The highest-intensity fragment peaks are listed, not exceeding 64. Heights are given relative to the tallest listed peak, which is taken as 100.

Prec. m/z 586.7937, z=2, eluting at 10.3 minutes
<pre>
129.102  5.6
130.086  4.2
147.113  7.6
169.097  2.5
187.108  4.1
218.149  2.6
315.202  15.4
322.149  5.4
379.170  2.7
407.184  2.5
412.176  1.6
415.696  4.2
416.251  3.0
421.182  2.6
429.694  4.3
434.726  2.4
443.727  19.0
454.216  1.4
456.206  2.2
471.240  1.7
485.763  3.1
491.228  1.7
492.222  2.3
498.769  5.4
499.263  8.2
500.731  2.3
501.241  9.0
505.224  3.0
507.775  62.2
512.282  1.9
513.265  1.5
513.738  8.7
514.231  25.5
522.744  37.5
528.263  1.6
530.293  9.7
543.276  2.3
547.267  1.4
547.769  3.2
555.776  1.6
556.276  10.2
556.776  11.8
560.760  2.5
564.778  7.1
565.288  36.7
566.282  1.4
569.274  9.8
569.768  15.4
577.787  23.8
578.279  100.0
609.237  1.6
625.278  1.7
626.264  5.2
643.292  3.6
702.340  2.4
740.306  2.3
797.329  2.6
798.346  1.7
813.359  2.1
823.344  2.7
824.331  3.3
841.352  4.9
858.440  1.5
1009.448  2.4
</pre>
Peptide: [+43.0058]-DRRGDNTPAK (fair)
Neutral mass: 1171.573 Da
What each peak is: {"129.102": "y1-H2O", "130.086": "y1-NH3", "147.113": "y1", "169.097": "int(PA)", "218.149": "y2", "315.202": "y3", "322.149": "b5++", "379.170": "b6++", "416.251": "y4", "421.182": "b7-NH3++", "429.694": "b7++", "454.216": "b3-NH3", "471.240": "b3", "498.769": "y9-H2O++", "499.263": "y9-NH3++", "505.224": "b9-NH3++", "507.775": "y9++", "512.282": "y5-H2O", "513.265": "y5-NH3", "513.738": "b9++", "528.263": "b4", "530.293": "y5", "577.787": "precursor-H2O++", "578.279": "precursor-NH3++", "625.278": "b5-H2O", "626.264": "b5-NH3", "643.292": "b5", "702.340": "y7", "740.306": "b6-NH3", "841.352": "b7-NH3", "858.440": "y8", "1009.448": "b9-NH3"}

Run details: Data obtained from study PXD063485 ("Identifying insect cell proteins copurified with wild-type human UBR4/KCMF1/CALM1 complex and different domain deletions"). The sample is from Trichoplusia ni. Sample conditions: strain: High Five cells; material: purified recombinant human UBR4/KCMF1/CALM1 complex with copurified insect proteins; extract: HisTrap affinity and size-exclusion purification. Peptides were produced with trypsin as the protease. Instrument = Orbitrap Exploris 480; fragmentation = HCD.